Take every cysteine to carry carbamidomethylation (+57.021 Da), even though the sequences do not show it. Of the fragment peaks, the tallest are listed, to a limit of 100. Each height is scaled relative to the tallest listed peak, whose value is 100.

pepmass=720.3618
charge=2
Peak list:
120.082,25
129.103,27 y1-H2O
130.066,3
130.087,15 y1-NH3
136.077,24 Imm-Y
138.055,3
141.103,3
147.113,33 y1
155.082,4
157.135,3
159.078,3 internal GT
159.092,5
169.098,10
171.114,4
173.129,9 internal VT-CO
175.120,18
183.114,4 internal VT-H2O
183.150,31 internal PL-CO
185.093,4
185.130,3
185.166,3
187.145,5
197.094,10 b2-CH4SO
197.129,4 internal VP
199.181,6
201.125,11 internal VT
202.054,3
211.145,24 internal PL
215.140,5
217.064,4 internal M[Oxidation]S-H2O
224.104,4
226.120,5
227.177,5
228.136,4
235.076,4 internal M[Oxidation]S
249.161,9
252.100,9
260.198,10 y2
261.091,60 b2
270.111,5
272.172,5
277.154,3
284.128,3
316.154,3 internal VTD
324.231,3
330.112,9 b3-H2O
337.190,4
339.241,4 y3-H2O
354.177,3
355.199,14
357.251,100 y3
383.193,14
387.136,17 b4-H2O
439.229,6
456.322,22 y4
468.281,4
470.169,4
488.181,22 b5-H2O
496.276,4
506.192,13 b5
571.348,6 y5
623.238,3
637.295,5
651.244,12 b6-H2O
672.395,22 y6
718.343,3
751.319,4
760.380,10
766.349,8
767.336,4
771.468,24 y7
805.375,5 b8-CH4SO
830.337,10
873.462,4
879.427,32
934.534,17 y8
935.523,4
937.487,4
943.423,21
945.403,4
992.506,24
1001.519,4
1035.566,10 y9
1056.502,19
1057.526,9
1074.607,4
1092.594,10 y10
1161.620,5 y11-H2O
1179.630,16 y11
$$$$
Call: [Acetyl]-AM[Oxidation]SGTYVTDVPLK
Probability correct: 99%
Mods: acetylation on the N-terminus and oxidation on M2; Formula: C63H102N14O22S; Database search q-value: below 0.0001; Measured neutral mass: 1438.709 Da; Order not shown by the fragments: A1-M2

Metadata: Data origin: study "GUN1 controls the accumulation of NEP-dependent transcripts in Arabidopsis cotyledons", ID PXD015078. Material from Arabidopsis thaliana was analysed. Conditions of this sample: strain: Col-0; genotype: wild type; material: seedlings (cotyledons); treatment: lincomycin; time: 6 days after sowing; extract: soluble protein fraction. Cleavage enzyme: trypsin. Instrument | Q Exactive.